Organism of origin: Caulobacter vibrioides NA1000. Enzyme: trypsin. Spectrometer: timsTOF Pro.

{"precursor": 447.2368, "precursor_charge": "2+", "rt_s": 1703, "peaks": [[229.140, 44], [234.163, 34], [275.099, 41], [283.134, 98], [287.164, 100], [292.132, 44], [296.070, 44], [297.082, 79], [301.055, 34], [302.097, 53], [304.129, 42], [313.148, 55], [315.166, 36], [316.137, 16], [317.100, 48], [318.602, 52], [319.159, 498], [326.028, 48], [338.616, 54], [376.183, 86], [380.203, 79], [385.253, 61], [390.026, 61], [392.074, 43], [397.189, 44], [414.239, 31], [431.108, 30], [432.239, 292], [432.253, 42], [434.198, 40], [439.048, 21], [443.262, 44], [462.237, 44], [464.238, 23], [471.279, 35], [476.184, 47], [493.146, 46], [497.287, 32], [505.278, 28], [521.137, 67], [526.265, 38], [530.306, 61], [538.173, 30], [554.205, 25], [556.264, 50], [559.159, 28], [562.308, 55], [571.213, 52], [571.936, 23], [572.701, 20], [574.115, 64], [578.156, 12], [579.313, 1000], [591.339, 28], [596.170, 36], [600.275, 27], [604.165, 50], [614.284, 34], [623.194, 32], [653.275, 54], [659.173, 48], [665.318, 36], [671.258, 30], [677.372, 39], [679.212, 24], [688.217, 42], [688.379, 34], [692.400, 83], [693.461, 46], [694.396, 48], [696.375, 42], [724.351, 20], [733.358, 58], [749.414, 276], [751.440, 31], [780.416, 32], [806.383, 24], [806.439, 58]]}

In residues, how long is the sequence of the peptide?
The peptide has 9 residues.

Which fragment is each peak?
319.159 -> y3 +DGK, 432.239 -> y4 +I, 579.313 -> y5 +F, 692.400 -> y6 +L, 749.414 -> y7 +G, 806.439 -> y8 +G, 315.166 -> b4, 462.237 -> b5 +F, 414.239 -> y4-H2O, 376.183 -> int. FID

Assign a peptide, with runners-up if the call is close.
SGGLFIDGK
ID confidence: confident, 99%

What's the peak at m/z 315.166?
m/z 315.166 represents b4, namely the first 4 residues (SGGL), charge 1+.

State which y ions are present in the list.
y3, y4, y5, y6, y7 and y8.